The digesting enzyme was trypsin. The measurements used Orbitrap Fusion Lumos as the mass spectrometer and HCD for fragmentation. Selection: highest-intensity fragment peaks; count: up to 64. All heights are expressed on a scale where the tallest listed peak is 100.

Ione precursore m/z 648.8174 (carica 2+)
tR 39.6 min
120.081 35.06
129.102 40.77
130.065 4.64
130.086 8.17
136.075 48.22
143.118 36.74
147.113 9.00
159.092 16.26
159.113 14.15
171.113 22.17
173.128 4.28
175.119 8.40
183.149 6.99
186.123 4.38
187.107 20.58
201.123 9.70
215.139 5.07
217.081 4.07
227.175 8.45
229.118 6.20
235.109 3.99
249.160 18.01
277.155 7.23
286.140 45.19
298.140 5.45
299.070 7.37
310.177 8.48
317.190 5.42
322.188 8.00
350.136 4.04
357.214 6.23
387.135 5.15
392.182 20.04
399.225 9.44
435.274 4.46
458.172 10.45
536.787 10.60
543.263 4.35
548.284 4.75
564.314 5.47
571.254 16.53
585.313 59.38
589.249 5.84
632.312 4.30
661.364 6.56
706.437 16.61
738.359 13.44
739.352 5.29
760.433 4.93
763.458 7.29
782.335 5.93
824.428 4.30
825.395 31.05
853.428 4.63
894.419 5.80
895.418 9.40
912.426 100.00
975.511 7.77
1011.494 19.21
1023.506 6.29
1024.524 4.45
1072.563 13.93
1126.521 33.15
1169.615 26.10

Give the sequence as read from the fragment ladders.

The precursor ion at m/z 648.8174 carries charge 2+, so its neutral mass is 1295.620 Da.

From the C-terminus, the y series, with water plus one proton (19.018) as its origin:
y1 175.119: +156.101 = R
y2 322.188: +147.069 = F
y3 435.274: +113.086 = L/I
y4 564.314: +129.040 = E
y(n) 738.359: +174.045 = perhaps S + S
y(n) 825.395: +87.036 = S
y(n) 912.426: +87.031 = S
y(n) 1011.494: +99.068 = V
y(n) 1126.521: +115.027 = D
Last y ion to MH+: 170.11 = a gap (could be A + V, or G + L/I, in either order)

We read the b series from the N-terminus, starting from a proton (1.007):
b2 171.113: +170.106 = a gap (could be A + V, or G + L/I, in either order)
b3 286.140: +115.027 = D

Combined: <gap 170.106>DVSS<gap 174.045>ELFR. These steps give only the mass of each gap. L = Leu or Ile.

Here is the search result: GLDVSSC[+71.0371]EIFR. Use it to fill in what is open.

170.106 = GL (calculated 170.106)
174.045 = C[+71.0371] (calculated 174.046)
Whole peptide: calculated 1295.618 Da, measured 1295.620.

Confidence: 90%
Interpreted peaks: y1 at 175.119, y2 at 322.188, y3 at 435.274, y4 at 564.314, y5 at 738.359, y6 at 825.395, y7 at 912.426, y8 at 1011.494, y9 at 1126.521, b2 at 171.113, b3 at 286.140, y7-H2O at 894.419, a2 at 143.118, VS-CO internal at 159.113, VS internal at 187.107, LD-CO internal at 201.123, LD internal at 229.118, imm F at 120.081